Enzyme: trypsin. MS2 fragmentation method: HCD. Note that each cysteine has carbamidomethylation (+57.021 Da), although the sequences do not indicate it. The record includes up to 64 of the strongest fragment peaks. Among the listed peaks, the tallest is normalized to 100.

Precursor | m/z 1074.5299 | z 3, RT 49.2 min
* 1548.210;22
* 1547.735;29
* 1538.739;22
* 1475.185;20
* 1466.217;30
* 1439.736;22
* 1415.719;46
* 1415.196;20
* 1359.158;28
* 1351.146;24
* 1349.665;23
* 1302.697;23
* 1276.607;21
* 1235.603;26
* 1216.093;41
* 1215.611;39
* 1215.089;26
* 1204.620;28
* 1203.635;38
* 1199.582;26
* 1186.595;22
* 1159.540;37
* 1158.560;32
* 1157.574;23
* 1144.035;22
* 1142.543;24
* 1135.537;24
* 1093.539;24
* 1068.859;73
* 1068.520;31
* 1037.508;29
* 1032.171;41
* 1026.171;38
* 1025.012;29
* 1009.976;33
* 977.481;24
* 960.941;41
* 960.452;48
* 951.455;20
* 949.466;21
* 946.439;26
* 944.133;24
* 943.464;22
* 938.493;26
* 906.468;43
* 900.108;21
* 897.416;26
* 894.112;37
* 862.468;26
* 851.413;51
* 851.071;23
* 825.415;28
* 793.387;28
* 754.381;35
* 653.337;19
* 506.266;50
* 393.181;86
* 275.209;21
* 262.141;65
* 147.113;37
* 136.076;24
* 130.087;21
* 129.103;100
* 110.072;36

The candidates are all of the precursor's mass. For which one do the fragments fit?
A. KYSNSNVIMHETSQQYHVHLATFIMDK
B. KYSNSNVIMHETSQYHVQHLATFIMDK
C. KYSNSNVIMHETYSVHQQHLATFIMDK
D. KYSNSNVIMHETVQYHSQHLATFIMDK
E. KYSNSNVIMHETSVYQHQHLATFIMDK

It's B: KYSNSNVIMHETSQYHVQHLATFIMDK. In terms of matched b and y ions, the counts are 15 for A, 20 for B, 17 for C, 17 for D and 17 for E.

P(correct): 99%
Fragment assignments: 129.103 y1-H2O | 393.181 y3 | 1068.859 prec-NH3+++ | 262.141 y2 | 506.266 y4 | 960.452 b16++ | 906.468 b8 | 1203.635 y10 | 147.113 y1 | 110.072 imm H | 754.381 y6 | 1009.976 b17++ | 1158.560 y19++ | 1068.520 prec-H2O+++ | 1037.508 b9 | 825.415 y7 | 793.387 b7 | 1215.089 y20++ | 938.493 y8 | 1142.543 b19++ | 136.076 imm Y | 1349.665 b23-H2O++ | 1302.697 y11 | 1538.739 y26-NH3++ | 1186.595 y10-NH3 | 1439.736 y12 | 1276.607 b22-NH3++ | 130.087 y1-NH3 | 951.455 y16-NH3++ | 1415.196 b24++ | 653.337 y5